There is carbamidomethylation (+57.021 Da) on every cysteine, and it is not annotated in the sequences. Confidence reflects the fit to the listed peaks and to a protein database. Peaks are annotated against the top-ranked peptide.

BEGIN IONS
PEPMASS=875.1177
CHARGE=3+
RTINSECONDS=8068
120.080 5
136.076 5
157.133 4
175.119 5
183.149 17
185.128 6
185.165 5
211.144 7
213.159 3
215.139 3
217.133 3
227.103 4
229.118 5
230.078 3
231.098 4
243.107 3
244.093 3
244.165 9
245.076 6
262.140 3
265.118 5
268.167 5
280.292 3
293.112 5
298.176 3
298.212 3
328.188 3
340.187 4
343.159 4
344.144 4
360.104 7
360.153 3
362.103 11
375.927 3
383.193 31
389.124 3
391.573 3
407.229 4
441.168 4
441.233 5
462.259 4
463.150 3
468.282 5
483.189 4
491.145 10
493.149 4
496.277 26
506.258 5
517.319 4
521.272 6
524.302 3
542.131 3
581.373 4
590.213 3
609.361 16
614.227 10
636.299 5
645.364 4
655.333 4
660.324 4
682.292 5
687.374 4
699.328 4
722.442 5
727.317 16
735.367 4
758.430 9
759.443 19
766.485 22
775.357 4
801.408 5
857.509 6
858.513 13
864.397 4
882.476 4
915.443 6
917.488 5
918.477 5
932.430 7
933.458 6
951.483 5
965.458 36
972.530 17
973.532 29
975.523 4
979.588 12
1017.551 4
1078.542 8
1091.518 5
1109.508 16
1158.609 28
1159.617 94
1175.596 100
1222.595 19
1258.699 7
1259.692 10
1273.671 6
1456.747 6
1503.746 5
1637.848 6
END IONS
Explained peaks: 244.17 -> y2, 407.23 -> y3, 521.27 -> y4, 636.30 -> y5, 735.37 -> y6, 965.46 -> y8, 1078.54 -> y9, 1175.60 -> y10, 614.23 -> b5, 727.32 -> b6, 344.14 -> EVD internal, 383.19 -> PK[Acetyl]D internal, 441.23 -> PITE internal, 483.19 -> GYFD internal, 496.28 -> DIPK[Acetyl] internal, 609.36 -> PK[Acetyl]DLL internal, 655.33 -> PITEVD internal, 722.44 -> PK[Acetyl]DLLI internal, 120.08 -> immonium F, 136.08 -> immonium Y
Sequences that fit:
- MGYFDIPK[Acetyl]DLLIPITEVDNYPK, 0.65
- [Acetyl]-MGYFDIPKDLLIPITEVDNYPK, 0.30
Precursor neutral mass: 2622.331 Da
Apparently also in the isolation window: MDDEVWDVLEEVIR (2+, m/z 874.42): 175.12 -> y1, 362.10 -> b3, 491.15 -> b4, 590.21 -> b5, 857.51 -> y7, 972.53 -> y8, 1158.61 -> y9

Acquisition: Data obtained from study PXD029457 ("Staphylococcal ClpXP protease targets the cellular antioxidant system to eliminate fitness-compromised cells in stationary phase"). Origin (species): Staphylococcus aureus. Enzyme used for proteolysis: trypsin. Measurements were performed with Orbitrap Fusion Lumos as the instrument.